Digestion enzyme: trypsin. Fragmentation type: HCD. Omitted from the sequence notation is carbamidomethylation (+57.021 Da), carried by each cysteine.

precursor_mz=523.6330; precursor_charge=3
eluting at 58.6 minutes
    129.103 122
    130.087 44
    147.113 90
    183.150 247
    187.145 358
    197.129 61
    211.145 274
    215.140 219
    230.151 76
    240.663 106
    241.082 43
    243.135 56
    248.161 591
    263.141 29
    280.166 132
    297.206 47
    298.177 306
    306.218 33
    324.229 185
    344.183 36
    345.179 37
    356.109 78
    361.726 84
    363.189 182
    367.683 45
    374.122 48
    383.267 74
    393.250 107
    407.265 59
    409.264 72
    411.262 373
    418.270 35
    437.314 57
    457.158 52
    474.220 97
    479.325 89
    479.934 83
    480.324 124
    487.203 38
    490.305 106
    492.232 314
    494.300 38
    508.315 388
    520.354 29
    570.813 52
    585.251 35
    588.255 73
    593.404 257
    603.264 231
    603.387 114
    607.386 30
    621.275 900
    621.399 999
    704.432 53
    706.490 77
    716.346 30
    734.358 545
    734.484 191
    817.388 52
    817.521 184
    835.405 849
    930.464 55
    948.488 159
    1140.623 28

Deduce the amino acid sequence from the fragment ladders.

Neutral mass 1567.877 Da (precursor m/z 523.6330, 3+).

y series from the C-terminal end, starting value H2O + H+ (19.018):
y1 147.113: +128.095 = K
y2 248.161: +101.048 = T
y3 363.189: +115.028 = D
y4 492.232: +129.043 = E
y5 621.275: +129.043 = E
y6 734.358: +113.083 = L/I
y7 835.405: +101.047 = T
y8 948.488: +113.083 = L/I
Difference between MH+ and the last y ion: 620.40 = unidentified residues

Reading from the N-terminal end, the b series starts at a proton (1.007):
b2 211.145: +210.138 = possibly L/I + P (order not shown)
b3 324.229: +113.084 = L/I
b4 411.262: +87.033 = S
b5 508.315: +97.053 = P
b6 621.399: +113.084 = L/I
b7 734.484: +113.085 = L/I

These steps get as far as (210.138 Da)LSPLLTLEEDTK, leaving the gaps open. Mass does not tell L from I, so L stands for either.

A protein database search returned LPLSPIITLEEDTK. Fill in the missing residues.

210.138 = LP (calculated 210.137)
Calculated mass 1567.871 Da; observed 1567.877 Da.

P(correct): 0.98
Identified fragments: 129.10 is y1-H2O; 130.09 is y1-NH3; 147.11 is y1; 183.15 is a2; 187.15 is IT-CO internal; 197.13 is IT-H2O internal; 211.15 is b2; 215.14 is IT internal; 230.15 is y2-H2O; 243.14 is LE internal; 248.16 is y2; 280.17 is PLS-H2O internal; 298.18 is PLS internal; 306.22 is b3-H2O; 324.23 is b3; 344.18 is TLE internal; 345.18 is y3-H2O; 356.11 is EED-H2O internal; 363.19 is y3; 367.68 is y6++; 374.12 is EED internal; 383.27 is a4; 393.25 is b4-H2O; 411.26 is b4; 474.22 is y4-H2O; 487.20 is LEED internal; 490.31 is b5-H2O; 492.23 is y4; 508.32 is b5; 570.81 is y10-H2O++; 593.40 is a6; 603.26 is y5-H2O; 603.39 is b6-H2O; 621.28 is y5; 621.40 is b6; 706.49 is a7; 716.35 is y6-H2O; 734.36 is y6; 734.48 is b7; 817.52 is b8-H2O; 835.41 is y7; 948.49 is y8; 1140.62 is y10-H2O